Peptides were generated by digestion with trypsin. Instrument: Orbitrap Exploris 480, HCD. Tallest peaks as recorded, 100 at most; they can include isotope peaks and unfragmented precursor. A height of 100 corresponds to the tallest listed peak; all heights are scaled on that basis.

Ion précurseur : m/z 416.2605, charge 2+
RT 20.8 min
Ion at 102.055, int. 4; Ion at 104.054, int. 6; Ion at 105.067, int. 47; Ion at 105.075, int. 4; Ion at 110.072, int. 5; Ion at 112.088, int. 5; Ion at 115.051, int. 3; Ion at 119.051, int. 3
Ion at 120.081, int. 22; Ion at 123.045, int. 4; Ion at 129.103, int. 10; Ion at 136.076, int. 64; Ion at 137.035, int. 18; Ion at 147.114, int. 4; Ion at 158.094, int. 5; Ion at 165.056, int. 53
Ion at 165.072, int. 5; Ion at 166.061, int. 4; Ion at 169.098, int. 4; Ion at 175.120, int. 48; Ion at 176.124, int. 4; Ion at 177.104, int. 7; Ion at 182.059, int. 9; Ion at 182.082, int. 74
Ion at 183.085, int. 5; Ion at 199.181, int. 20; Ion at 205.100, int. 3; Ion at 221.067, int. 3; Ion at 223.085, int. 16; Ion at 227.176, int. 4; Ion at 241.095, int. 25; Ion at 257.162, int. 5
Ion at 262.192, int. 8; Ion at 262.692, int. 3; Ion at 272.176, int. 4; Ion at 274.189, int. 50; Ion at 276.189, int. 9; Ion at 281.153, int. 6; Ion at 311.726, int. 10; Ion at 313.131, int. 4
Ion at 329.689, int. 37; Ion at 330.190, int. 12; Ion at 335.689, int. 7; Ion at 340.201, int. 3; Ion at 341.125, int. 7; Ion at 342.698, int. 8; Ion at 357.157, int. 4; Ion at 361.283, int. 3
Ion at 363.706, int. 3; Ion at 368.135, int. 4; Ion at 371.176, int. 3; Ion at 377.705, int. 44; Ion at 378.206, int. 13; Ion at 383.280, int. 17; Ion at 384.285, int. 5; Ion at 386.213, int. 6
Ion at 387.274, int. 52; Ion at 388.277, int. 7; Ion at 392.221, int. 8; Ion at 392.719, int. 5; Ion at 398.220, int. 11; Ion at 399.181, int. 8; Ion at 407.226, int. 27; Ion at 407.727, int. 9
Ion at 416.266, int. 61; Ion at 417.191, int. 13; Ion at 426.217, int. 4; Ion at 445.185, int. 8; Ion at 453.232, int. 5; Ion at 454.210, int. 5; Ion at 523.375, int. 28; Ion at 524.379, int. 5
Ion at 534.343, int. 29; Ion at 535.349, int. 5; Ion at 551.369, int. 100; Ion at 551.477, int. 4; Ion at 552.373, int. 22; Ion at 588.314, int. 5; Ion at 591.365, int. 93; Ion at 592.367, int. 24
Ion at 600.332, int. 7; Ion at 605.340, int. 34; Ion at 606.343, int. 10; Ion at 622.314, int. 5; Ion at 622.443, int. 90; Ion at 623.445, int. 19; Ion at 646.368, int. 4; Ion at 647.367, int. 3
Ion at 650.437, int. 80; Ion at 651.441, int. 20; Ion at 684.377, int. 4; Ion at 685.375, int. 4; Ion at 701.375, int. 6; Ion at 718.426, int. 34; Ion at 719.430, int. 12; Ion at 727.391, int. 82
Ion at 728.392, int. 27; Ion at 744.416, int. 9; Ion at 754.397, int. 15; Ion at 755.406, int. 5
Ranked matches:
* IIRPAVY, 95%
PTMs: none; Chemical formula: C40H66N10O9; Monoisotopic mass: 830.5014 Da; Precursor error: +6.0 ppm; From protein: Cytidyltransferase (C3Y92_20335, A0A4V0YRF5); Peptide ends: one end was not made by the enzyme; Order not fixed by the main ion series: P4-A5
Matched peaks:
- y1, 182.082
- y2, 281.153
- y5, 605.340
- y6, 718.426
- b2, 227.176
- b3, 383.280
- b5, 551.369
- b5(2+), 276.189
- b6, 650.437
- y5-NH3, 588.314
- b5-NH3, 534.343
- a2, 199.181
- a5, 523.375
- a6, 622.443
- imm. R-NH3, 112.088
- imm. Y, 136.076
- y1+i, 183.085
- b3+i, 384.285
- a5+i, 524.379
- b5-NH3+i, 535.349
- b5+i, 552.373
- y5+i, 606.343
- a6+i, 623.445
- b6+i, 651.441
- y6+i, 719.430